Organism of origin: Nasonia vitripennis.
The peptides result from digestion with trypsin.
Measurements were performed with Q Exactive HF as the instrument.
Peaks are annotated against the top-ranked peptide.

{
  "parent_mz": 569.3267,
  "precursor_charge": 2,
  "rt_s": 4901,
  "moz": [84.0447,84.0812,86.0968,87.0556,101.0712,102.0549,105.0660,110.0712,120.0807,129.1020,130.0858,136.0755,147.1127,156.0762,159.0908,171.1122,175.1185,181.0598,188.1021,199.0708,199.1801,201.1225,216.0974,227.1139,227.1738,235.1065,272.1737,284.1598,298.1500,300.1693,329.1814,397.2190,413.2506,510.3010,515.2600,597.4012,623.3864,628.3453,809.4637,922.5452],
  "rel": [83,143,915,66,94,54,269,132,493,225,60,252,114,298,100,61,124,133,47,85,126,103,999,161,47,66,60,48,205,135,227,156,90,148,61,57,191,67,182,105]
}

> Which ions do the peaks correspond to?
156.08 = y1 +H; 227.11 = y2 +A; 298.15 = y3 +A; 397.22 = y4 +V; 510.30 = y5 +L; 623.39 = y6 +L; 809.46 = y7 +W; 922.55 = y8 +L; 216.10 = b2 +SQ; 329.18 = b3 +L; 515.26 = b4 +W; 628.35 = b5 +L; 199.07 = b2-NH3; 188.10 = a2; 171.11 = int(VA); 199.18 = int(LL-CO); 227.17 = int(LL); 272.17 = int(LW-CO); 300.17 = int(LW); 413.25 = int(LWL); 84.04 = Q-NH3 immonium; 86.10 = L/I immonium; 101.07 = Q immonium; 110.07 = H immonium; 159.09 = W immonium

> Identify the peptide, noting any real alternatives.
SQLWLLVAAH
Est. probability: 99%
Close rivals: none

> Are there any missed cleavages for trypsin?
No missed sites.

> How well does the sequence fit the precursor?
+4.1 ppm, based on a calculated m/z of 569.3244.

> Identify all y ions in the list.
y1, y2, y3, y4, y5, y6, y7 and y8.

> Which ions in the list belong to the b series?
b2, b3, b4 and b5.